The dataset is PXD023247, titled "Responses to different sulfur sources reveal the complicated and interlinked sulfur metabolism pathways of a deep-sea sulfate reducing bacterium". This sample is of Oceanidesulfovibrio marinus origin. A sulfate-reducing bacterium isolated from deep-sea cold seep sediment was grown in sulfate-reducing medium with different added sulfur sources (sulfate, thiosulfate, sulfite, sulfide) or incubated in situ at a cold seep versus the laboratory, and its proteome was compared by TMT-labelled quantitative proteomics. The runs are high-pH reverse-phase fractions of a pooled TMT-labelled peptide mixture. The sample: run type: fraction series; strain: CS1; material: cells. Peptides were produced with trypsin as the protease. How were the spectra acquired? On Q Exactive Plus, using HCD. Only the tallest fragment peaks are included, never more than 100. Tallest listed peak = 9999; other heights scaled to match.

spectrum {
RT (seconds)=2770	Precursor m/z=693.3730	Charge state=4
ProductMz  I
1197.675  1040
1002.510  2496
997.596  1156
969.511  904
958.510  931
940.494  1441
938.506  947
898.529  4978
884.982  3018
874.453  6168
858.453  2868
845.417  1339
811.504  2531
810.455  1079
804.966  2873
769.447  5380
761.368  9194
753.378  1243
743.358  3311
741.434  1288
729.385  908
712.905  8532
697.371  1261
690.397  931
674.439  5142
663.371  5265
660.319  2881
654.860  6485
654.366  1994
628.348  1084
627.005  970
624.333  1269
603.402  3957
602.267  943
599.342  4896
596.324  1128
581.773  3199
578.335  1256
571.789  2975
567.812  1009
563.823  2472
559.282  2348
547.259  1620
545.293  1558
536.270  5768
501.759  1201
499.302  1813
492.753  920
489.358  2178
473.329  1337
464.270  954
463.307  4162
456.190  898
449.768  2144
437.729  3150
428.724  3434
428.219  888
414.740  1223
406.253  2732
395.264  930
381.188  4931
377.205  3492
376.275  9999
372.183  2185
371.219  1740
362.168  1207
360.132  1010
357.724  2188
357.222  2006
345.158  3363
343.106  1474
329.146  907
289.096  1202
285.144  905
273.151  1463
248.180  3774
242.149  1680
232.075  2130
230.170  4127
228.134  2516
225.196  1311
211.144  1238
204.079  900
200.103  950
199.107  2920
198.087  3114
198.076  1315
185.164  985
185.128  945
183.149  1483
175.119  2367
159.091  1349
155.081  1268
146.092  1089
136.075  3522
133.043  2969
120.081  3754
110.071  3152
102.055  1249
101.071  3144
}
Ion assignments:
| m/z | ion |
|---|---|
| 376.275 | y1 |
| 761.368 | b5 |
| 712.905 | y11²⁺ |
| 654.860 | y10-NH3²⁺ |
| 874.453 | b6 |
| 769.447 | y12²⁺ |
| 663.371 | y10²⁺ |
| 674.439 | y4 |
| 898.529 | y6 |
| 599.342 | y9²⁺ |
| 230.170 | tag ion |
| 603.402 | y3 |
| 377.205 | b1 |
| 345.158 | C[+57.0215]AL internal |
| 743.358 | b5-H2O |
| 110.071 | H immonium |
| 101.071 | Q immonium |
| 884.982 | y14²⁺ |
| 133.043 | C(cam) immonium |
| 660.319 | b4 |
| 804.966 | y13²⁺ |
| 406.253 | y5²⁺ |
| 811.504 | y5 |
| 228.134 | VQ internal |
| 1002.510 | b7 |
| 563.823 | y8²⁺ |
| 489.358 | y2 |
| 449.768 | y6²⁺ |
| 232.075 | C[+57.0215]A internal |
| 654.366 | y10-H2O²⁺ |
| 499.302 | y7²⁺ |
| 242.149 | LQ internal |
| 545.293 | b3 |
| 940.494 | y15-NH3²⁺ |
| 697.371 | b5-CH4SO |
| 102.055 | E immonium |
| 289.096 | QC[+57.0215] internal |
| 997.596 | y7 |
| 596.324 | b4-CH4SO |
| 810.455 | b6-CH4SO |
| 1197.675 | y9 |
| 360.132 | QC[+57.0215]A internal |
| 200.103 | QA internal |
| 938.506 | b7-CH4SO |
| 185.128 | AL internal |
| 329.146 | QAE internal |
| 204.079 | C[+57.0215]A-CO internal |
Candidate: [+229.1629]-M[+15.9949]PADTLQC[+57.0215]ALVQAEVSHANIK[+229.1629]
Estimated confidence: 0.99
Could also be: none close
Mass error: +2.5 ppm | Backbone bonds with an ion: 19 of 20 | Observed mass: 2769.463 Da | Order not fixed by the main ion series: P2-A3